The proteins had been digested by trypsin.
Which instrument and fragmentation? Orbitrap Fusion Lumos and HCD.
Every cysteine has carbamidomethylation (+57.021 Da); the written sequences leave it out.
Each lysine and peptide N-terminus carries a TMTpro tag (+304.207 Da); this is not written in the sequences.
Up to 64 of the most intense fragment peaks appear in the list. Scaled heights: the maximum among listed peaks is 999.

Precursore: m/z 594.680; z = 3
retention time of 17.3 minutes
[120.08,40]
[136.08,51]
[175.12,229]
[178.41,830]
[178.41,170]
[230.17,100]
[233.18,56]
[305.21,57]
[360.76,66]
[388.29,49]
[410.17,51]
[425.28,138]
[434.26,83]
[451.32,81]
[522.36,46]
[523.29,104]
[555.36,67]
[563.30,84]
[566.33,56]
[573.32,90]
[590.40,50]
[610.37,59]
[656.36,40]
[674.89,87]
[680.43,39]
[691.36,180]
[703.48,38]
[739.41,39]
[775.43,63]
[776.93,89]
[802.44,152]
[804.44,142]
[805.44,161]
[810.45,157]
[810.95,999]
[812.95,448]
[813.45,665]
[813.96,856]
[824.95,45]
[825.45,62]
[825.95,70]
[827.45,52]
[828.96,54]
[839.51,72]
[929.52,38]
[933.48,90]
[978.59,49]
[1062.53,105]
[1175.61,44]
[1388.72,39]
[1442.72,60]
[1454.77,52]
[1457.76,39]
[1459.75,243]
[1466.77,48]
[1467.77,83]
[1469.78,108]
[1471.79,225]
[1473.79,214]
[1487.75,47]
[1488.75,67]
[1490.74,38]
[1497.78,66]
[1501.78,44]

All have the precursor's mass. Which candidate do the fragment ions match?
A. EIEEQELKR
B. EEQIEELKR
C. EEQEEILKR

B
Match counts for b and y ions: 9 for A, 13 for B and 10 for C.

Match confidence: 99%
Marked peaks:
ion	m/z
y1	175.12
y3 2+	360.76
y4 2+	425.28
y5	978.59
y7 2+	610.37
y8 2+	674.89
b1	434.26
b2	563.30
b3	691.36
b4	804.44
b5	933.48
b6	1062.53
b7	1175.61
y2-NH3	590.40
y3-NH3	703.48
tag ion	305.21